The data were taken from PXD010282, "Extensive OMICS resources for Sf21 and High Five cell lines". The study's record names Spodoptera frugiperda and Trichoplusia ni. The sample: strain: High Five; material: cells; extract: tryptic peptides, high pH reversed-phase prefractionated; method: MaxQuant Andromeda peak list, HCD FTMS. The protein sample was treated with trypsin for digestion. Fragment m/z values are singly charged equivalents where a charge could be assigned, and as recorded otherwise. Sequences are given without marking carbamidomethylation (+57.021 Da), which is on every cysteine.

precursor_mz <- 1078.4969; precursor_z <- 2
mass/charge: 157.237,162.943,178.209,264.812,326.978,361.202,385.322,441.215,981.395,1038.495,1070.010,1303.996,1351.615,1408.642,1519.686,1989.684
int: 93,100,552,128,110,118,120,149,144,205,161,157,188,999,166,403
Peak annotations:
- y2, 361.202
- y8, 1038.495
- y11, 1351.615
- y12, 1408.642
- y13-17, 1519.686
Proposed peptide: QFICAQGPTDTTVNDFWR, probability 60%